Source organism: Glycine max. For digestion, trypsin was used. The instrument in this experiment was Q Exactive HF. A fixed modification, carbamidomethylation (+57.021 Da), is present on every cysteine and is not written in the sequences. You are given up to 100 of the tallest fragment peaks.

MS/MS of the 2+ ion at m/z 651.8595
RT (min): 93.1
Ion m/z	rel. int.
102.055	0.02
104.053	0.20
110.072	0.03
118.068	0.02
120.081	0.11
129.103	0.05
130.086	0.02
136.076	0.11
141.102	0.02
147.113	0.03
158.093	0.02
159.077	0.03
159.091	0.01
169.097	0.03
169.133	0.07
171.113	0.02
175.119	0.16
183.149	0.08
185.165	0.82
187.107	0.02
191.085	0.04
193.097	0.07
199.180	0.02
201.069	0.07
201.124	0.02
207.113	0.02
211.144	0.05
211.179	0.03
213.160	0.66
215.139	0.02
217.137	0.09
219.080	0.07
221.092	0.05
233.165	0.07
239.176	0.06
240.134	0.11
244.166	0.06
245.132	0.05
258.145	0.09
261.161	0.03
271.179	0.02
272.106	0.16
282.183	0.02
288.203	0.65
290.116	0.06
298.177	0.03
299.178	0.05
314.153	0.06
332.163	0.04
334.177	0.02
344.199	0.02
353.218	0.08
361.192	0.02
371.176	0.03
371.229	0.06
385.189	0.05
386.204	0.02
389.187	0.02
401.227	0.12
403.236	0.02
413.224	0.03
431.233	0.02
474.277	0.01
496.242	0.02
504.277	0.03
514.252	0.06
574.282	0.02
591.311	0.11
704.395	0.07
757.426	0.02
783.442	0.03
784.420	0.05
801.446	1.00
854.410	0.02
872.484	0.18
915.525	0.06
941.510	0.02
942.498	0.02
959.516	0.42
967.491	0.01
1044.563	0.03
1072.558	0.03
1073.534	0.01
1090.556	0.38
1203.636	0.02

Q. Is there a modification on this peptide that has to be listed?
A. None to report.

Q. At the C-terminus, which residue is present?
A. Arginine [R].

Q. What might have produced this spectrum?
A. VLMSAPLSTDLR
Est. probability: 99%
Could also be: nothing close

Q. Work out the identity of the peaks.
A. imm. M = 104.053, internal AP-CO = 141.102, y_1-NH3 = 158.093, internal SA = 159.077, internal AP = 169.097, y_1 = 175.119, internal PL-CO = 183.149, a_2 = 185.165, internal MS-CO = 191.085, internal MS-H2O = 201.069, internal LS = 201.124, internal PL = 211.144, b_2 = 213.160, internal LM-CO = 217.137, internal MS = 219.080, internal LM = 245.132, y_2-NH3 = 271.179, internal MSA-H2O = 272.106, internal APL = 282.183, y_2 = 288.203, internal MSA = 290.116, internal PLS = 298.177, internal LMS-H2O = 314.153, internal LMS = 332.163, b_3 = 344.199, y_3-NH3 = 386.204, y_7++ = 401.227, a_4 = 403.236, b_4-H2O = 413.224, b_4 = 431.233, y_4 = 504.277, internal PLSTD = 514.252, y_5-NH3 = 574.282, y_5 = 591.311, y_6 = 704.395, y_7-H2O = 783.442, y_7-NH3 = 784.420, y_7 = 801.446, y_8 = 872.484, y_9-H2O = 941.510, y_9 = 959.516, y_10-NH3 = 1073.534, y_10 = 1090.556, y_11 = 1203.636

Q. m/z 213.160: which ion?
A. Ion: b_2. m/z: 213.160. Corresponds to the first 2 residues (VL), charge 1+.

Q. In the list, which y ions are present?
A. y1, y2, y4, y5, y6, y7, y8, y9, y10 and y11.

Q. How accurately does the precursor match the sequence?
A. The theoretical m/z is 651.8579, which gives an error of +2.4 ppm.